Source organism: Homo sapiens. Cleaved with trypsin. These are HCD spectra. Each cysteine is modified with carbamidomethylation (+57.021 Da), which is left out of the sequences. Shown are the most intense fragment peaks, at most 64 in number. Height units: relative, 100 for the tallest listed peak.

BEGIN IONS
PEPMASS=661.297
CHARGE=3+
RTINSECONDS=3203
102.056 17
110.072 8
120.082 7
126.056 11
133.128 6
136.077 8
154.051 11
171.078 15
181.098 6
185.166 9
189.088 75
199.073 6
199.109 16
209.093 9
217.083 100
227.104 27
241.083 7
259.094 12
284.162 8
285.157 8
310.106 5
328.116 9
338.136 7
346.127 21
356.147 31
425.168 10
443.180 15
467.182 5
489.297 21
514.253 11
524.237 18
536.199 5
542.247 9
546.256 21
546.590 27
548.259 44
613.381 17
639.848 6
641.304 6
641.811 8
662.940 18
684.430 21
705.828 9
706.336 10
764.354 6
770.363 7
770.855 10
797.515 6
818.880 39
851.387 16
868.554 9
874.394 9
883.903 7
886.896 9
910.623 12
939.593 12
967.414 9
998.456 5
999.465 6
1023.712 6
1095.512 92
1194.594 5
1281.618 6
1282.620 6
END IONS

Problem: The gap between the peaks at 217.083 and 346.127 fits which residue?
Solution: Observed difference: 129.044. Matching residue: glutamate (E). Residue mass: 129.043.

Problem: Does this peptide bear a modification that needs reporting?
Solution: No.

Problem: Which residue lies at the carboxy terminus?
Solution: Residue: lysine (K).

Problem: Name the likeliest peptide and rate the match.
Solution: SEEPEESVPFSCDWRK
ID confidence: 99%

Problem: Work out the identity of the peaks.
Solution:
  217.083 b2+
  1095.512 y8+
  189.088 a2+
  548.259 y8++
  818.880 y13++
  356.147 internal-EEP
  546.590 y13+++ isotope
  227.104 internal-EP
  546.256 y13+++
  489.297 y3+
  346.127 b3+
  102.056 imm. E
  199.109 internal-EP-CO
  851.387 y6+
  443.180 b4+
  259.094 internal-EE
  425.168 b4-H2O+
  706.336 y11++ isotope
  328.116 b3-H2O+
  705.828 y11++
  542.247 internal-PEESV
  209.093 internal-EP-H2O
  874.394 y14-H2O++
  284.162 internal-SVP
  641.811 y10++ isotope
  241.083 internal-EE-H2O
  120.082 imm. F
  338.136 internal-EEP-H2O
  764.354 y5+
  1282.620 y10+ isotope
  641.304 y10++
  199.073 b2-H2O+
  1281.618 y10+
  999.465 y7+ isotope
  998.456 y7+